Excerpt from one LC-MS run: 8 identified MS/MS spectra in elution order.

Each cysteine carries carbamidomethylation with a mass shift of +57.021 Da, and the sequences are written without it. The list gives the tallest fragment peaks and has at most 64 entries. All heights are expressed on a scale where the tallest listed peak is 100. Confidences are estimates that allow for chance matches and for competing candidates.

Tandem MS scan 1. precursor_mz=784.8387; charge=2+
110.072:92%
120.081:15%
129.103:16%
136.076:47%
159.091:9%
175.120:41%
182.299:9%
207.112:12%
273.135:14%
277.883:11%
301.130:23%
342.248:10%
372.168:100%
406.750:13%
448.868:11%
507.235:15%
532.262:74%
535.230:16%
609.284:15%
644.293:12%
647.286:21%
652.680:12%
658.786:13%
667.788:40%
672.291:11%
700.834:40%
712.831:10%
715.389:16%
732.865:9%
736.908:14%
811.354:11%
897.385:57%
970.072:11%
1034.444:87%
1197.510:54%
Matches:
* AYHYHSYN(deam)GWNR	0.98
Mods: deamidation on N8
Chemical formula: C72H89N21O20
Backbone bonds with an ion: 7 of 11
From protein: DnaJ homolog subfamily C member 10 (DNAJC10, Q8IXB1)
Protein positions: 644-655
Organism: Homo sapiens
Order not shown by the fragments: A1-Y2, S6-Y7, G9-N11
Interpreted peaks: 110.072: immonium H | 136.076: immonium Y | 159.091: immonium W | 175.120: y1 | 207.112: a2 | 273.135: internal-YH-CO | 301.130: internal-YH | 372.168: b3 | 507.235: a4 | 532.262: y4 | 535.230: b4 | 644.293: a5 | 647.286: y5 | 658.786: y10-H2O 2+ | 667.788: y10 2+ | 672.291: b5 | 897.385: y7 | 1034.444: y8 | 1197.510: y9

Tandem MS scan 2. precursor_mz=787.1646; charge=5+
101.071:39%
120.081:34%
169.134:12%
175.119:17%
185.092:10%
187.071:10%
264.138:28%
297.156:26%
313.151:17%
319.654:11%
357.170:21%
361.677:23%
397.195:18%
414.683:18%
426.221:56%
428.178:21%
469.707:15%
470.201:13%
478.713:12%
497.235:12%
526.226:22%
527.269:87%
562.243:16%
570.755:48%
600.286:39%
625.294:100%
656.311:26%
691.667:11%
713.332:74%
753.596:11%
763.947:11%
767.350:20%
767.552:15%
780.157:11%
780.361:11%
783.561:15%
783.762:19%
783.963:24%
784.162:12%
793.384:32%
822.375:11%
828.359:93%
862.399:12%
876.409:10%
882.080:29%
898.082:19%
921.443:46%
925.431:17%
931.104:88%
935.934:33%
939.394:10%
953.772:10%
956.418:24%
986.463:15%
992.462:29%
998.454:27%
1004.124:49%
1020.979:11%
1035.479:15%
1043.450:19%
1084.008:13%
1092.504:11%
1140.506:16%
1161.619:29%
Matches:
* VPGGGEQPAQPNGWQYHSPSRPGSTAFPSQDGETGGHR at M+1	0.85
* other	0.15
Mods: none
Chemical formula: C168H244N54O57
Backbone bonds with an ion: 15 of 37
From protein: Pleckstrin homology domain-containing family A member 6 (PLEKHA6, Q9Y2H5)
Protein positions: 259-296
Organism: Homo sapiens
Order not shown by the fragments: V1-E6, P8-A9, P11-S18, P19-A26, G35-H37
Interpreted peaks: 101.071: immonium Q | 120.081: immonium F | 169.134: a2 | 175.119: y1 | 185.092: internal-SP | 187.071: internal-GE | 264.138: y5 2+ | 297.156: internal-QPA | 313.151: internal-PSQ | 319.654: y6-H2O 2+ | 357.170: y7 2+ | 414.683: y8 2+ | 426.221: y4 | 428.178: internal-PSQD | 469.707: y9-H2O 2+ | 470.201: y9-NH3 2+ | 478.713: y9 2+ | 497.235: b6 | 526.226: internal-PGGGEQ | 527.269: y5 | 562.243: y11-NH3 2+ | 570.755: y11 2+ | 625.294: b7 | 656.311: y6 | 713.332: y7 | 783.561: precursor-NH3 5+ | 783.762: precursor-NH3 5+ 13C | 783.963: precursor-NH3 5+ 13C2 | 784.162: precursor-NH3 5+ 13C3 | 793.384: b9 | 828.359: y8 | 882.080: b26 3+ | 921.443: b10 | 931.104: b27 3+ | 939.394: y9-NH3 | 956.418: y9 | 992.462: b29 3+ | 1004.124: y28 3+ | 1020.979: y20 2+ | 1043.450: y10 | 1092.504: b32 3+ | 1140.506: y11

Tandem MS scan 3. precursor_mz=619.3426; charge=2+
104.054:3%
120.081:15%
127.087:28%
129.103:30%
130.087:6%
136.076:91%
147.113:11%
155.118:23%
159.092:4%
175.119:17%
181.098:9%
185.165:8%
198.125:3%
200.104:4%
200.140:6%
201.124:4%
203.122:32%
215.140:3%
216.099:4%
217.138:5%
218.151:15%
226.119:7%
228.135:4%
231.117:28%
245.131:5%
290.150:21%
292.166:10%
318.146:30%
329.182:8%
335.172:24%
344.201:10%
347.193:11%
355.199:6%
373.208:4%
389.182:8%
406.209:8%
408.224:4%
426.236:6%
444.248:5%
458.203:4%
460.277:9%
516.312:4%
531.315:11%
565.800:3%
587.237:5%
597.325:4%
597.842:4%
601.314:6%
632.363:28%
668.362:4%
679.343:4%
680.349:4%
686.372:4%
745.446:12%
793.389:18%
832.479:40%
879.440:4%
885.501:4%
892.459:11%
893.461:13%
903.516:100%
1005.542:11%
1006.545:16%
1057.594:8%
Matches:
* (carb)-YKASITALEAK	0.98
Mods: carbamylation on the N-terminus
Chemical formula: C55H92N14O18
Backbone bonds with an ion: 10 of 10
From protein: Myosin-9 (MYH9, P35579)
Protein positions: 1805-1815
Organism: Homo sapiens
Order not shown by the fragments: none
Interpreted peaks: 129.103: y1-H2O | 130.087: y1-NH3 | 136.076: immonium Y | 147.113: y1 | 200.140: y2-H2O | 201.124: y2-NH3 | 215.140: internal-IT | 218.151: y2 | 318.146: b2-NH3 | 329.182: y3-H2O | 335.172: b2 | 347.193: y3 | 373.208: internal-ASIT | 389.182: b3-NH3 | 406.209: b3 | 460.277: y4 | 516.312: y10 2+ | 531.315: y5 | 632.363: y6 | 745.446: y7 | 832.479: y8 | 885.501: y9-H2O | 903.516: y9

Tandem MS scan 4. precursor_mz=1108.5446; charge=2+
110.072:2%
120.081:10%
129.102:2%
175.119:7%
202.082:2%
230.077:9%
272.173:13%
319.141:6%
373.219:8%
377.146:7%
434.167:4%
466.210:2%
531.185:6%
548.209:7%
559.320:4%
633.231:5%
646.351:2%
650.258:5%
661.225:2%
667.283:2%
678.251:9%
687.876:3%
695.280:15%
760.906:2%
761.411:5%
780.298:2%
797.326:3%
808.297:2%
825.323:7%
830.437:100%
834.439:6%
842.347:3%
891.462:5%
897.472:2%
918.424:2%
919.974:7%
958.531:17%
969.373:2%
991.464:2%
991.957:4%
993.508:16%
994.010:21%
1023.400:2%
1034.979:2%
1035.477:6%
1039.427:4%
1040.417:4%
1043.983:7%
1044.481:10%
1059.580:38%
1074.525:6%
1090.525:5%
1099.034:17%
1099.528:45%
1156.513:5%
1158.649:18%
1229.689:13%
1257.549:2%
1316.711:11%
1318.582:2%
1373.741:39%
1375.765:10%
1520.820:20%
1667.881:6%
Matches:
* NDFGNFFGSAVTKPSSSVTPR at M+1	0.90
Mods: none
Chemical formula: C98H147N27O32
Backbone bonds with an ion: 17 of 20
From protein: Zinc finger CCCH domain-containing protein 7A (ZC3H7A, Q8IWR0)
Protein positions: 413-433
Organism: Homo sapiens
Order not shown by the fragments: N1-D2, P14-S15, S17-V18
Interpreted peaks: 120.081: immonium F | 175.119: y1 | 202.082: a2 | 230.077: b2 | 272.173: y2 | 319.141: internal-FGN | 373.219: y3 | 377.146: b3 | 434.167: b4 | 466.210: internal-FGNF | 531.185: b5-NH3 | 548.209: b5 | 559.320: y5 | 646.351: y6 | 667.283: a6 | 678.251: b6-NH3 | 695.280: b6 | 760.906: y15 2+ | 761.411: y15 2+ 13C | 825.323: b7-NH3 | 830.437: y8 | 834.439: y16 2+ | 842.347: b7 | 891.462: y17 2+ | 919.974: y18 2+ | 958.531: y9 | 969.373: b9-NH3 | 993.508: y19 2+ | 994.010: y19 2+ 13C | 1039.427: b10-H2O | 1040.417: b10-NH3 | 1059.580: y10 | 1099.034: precursor-H2O 2+ | 1099.528: precursor-NH3 2+ | 1156.513: b11 | 1158.649: y11 | 1229.689: y12 | 1257.549: b12 | 1316.711: y13 | 1373.741: y14 | 1520.820: y15 | 1667.881: y16

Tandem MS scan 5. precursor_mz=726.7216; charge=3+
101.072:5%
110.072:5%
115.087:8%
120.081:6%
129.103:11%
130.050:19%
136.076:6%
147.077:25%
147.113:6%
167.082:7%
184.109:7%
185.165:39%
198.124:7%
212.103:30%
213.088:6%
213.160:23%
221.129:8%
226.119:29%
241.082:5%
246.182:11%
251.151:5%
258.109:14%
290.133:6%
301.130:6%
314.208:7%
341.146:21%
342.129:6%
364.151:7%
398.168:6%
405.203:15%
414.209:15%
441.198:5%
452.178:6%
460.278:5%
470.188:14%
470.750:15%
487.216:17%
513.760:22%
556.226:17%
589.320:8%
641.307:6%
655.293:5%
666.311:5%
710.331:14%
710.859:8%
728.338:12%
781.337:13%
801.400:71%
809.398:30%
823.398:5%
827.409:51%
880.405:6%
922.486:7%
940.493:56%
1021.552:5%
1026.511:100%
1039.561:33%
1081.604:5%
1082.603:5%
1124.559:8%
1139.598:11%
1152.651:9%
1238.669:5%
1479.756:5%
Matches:
* IHTGTMSVIVLPQPDEVDVK	0.99
Mods: none
Chemical formula: C96H160N24O31S
Backbone bonds with an ion: 12 of 19
From protein: Peptide chain release factor 1, mitochondrial (MTRF1, O75570)
Protein positions: 275-294
Organism: Homo sapiens
Order not shown by the fragments: I1-H2, T3-M6, P12-Q13, P14-D15, V17-D18
Interpreted peaks: 101.072: immonium Q | 110.072: immonium H | 129.103: y1-H2O | 147.113: y1 | 185.165: internal-VI-CO | 198.124: internal-PQ-CO | 213.088: internal-PD | 213.160: internal-VI | 226.119: internal-PQ | 246.182: y2 | 251.151: b2 | 341.146: internal-QPD | 342.129: internal-PDE | 405.203: b8-H2O 2+ | 414.209: b8 2+ | 441.198: internal-PDEV | 460.278: y4 | 470.188: internal-QPDE | 470.750: b9 2+ | 513.760: y9 2+ | 556.226: internal-PDEVD | 589.320: y5 | 641.307: b6 | 655.293: internal-PDEVDV | 666.311: internal-PQPDEV | 710.331: b7-H2O | 728.338: b7 | 801.400: y7 | 809.398: b8-H2O | 827.409: b8 | 922.486: b9-H2O | 940.493: b9 | 1021.552: b10-H2O | 1026.511: y9 | 1039.561: b10 | 1139.598: y10 | 1152.651: b11 | 1238.669: y11

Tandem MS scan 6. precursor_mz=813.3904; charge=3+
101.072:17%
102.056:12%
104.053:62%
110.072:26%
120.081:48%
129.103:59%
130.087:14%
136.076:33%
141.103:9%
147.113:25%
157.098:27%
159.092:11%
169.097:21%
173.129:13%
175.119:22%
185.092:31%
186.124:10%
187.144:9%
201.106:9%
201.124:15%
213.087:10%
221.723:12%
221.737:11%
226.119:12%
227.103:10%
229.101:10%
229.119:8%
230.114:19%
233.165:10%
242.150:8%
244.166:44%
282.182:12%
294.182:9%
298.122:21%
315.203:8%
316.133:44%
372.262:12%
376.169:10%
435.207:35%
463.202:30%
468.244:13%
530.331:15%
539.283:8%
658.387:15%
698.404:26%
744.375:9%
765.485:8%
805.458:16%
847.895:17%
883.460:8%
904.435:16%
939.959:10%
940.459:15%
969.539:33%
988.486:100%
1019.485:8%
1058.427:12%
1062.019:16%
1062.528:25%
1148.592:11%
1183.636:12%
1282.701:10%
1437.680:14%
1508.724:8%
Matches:
* SPMFPALGEASSDDDLFQSAKPK	0.99
Mods: none
Chemical formula: C107H164N26O37S
Backbone bonds with an ion: 15 of 22
Order not shown by the fragments: S1-P2, G8-E9, S11-D13, D14-L16, S19-A20
Interpreted peaks: 101.072: immonium Q | 102.056: immonium E | 104.053: immonium M | 120.081: immonium F | 129.103: y1-H2O | 130.087: y1-NH3 | 141.103: internal-PA-CO | 147.113: y1 | 157.098: a2 | 169.097: internal-PA | 185.092: b2 | 201.106: internal-PM-CO | 201.124: internal-DL-CO | 229.101: internal-PM | 229.119: internal-DL | 242.150: internal-ALG | 244.166: y2 | 282.182: internal-PAL | 298.122: b3-H2O | 316.133: b3 | 372.262: y3 | 376.169: internal-PMF | 435.207: a4 | 463.202: b4 | 468.244: internal-PALGE | 530.331: y5 | 539.283: internal-PALGEA | 658.387: y6 | 744.375: b7 | 805.458: y7 | 847.895: y16 2+ | 904.435: y17 2+ | 939.959: y18 2+ | 940.459: y18 2+ 13C | 988.486: y19 2+ | 1062.019: y20 2+ | 1062.528: y20 2+ 13C | 1148.592: y10 | 1437.680: y13 | 1508.724: y14

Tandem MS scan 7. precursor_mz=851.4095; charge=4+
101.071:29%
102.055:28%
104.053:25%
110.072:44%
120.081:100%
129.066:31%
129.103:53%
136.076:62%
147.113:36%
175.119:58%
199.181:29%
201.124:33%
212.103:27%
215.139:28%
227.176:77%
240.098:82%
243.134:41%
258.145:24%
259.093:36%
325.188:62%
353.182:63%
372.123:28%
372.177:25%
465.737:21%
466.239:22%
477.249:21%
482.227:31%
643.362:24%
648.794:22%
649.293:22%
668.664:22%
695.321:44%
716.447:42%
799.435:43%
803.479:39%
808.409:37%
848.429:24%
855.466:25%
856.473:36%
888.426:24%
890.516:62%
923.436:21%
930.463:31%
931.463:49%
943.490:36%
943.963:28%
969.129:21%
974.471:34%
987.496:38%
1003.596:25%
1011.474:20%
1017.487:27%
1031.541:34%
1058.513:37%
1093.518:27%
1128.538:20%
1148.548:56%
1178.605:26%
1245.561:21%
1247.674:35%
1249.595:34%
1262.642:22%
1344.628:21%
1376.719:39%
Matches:
* (pyro)-QQIEELENHLATQANNSHITPQDLSMAMQK	0.90
Mods: cyclisation to pyroglutamate on the N-terminus
Chemical formula: C142H228N42O51S2
Backbone bonds with an ion: 12 of 29
From protein: Nucleoporin p58/p45 (NUP58, Q9BVL2)
Protein positions: 362-391
Organism: Homo sapiens
Order not shown by the fragments: Q1-Q2, L6-L10, A11-I19, P21-Q22, S25-M26, A27-Q29
Interpreted peaks: 101.071: immonium Q | 102.055: immonium E | 104.053: immonium M | 110.072: immonium H | 129.103: y1-H2O | 147.113: y1 | 212.103: a2 | 240.098: b2 | 258.145: y2-NH3 | 325.188: a3 | 353.182: b3 | 372.177: internal-IEE | 477.249: y4 | 482.227: b4 | 695.321: y6 | 808.409: y7 | 923.436: y8 | 931.463: y25 3+ | 974.471: y26 3+ | 1017.487: y27 3+ | 1093.518: y20 2+ | 1148.548: y10 | 1249.595: y11

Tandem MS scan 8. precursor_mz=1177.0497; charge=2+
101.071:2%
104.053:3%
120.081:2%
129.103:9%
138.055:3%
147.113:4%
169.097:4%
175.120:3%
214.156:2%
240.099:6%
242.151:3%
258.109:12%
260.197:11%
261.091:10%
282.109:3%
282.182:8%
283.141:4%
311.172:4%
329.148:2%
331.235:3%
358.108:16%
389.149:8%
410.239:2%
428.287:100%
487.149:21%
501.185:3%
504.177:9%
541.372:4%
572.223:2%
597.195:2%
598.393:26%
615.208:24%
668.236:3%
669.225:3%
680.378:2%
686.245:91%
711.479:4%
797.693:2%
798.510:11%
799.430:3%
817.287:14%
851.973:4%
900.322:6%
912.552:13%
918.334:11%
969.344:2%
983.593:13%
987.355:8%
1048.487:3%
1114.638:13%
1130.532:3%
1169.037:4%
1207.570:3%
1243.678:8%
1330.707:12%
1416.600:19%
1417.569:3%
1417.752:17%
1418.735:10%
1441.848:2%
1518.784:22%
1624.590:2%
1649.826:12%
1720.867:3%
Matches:
* QDMEQAMTSSEMANSLGLPALK at M+1	0.90
Mods: none
Chemical formula: C96H162N26O36S3
Backbone bonds with an ion: 17 of 21
From protein: ADP-ribosylation factor-like protein 1 (ARL1, P40616)
Protein positions: 128-149
Organism: Homo sapiens
Order not shown by the fragments: Q1-E4, T8-S9
Interpreted peaks: 101.071: a1 | 104.053: immonium M | 129.103: y1-H2O | 147.113: y1 | 169.097: internal-PA | 240.099: internal-EQ-H2O | 258.109: internal-EQ | 260.197: y2 | 261.091: internal-ME | 282.182: internal-LPA | 329.148: internal-EQA | 331.235: y3 | 358.108: b3-NH3 | 389.149: internal-MEQ | 428.287: y4 | 487.149: b4-NH3 | 504.177: b4 | 541.372: y5 | 598.393: y6 | 615.208: b5-NH3 | 686.245: b6-NH3 | 711.479: y7 | 798.510: y8 | 817.287: b7-NH3 | 912.552: y9 | 918.334: b8-NH3 | 983.593: y10 | 1114.638: y11 | 1243.678: y12 | 1330.707: y13 | 1518.784: y15 | 1624.590: b15-NH3 | 1649.826: y16 | 1720.867: y17

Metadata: The sample originates from Homo sapiens. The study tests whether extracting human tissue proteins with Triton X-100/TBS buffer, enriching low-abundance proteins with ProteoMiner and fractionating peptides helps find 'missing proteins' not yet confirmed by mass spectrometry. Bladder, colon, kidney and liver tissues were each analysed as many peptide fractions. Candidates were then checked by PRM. Recorded for this sample: material: kidney tissue; method: LC-MS/MS, Q Exactive HF. The protease here was trypsin. Tandem mass spectra were obtained by HCD.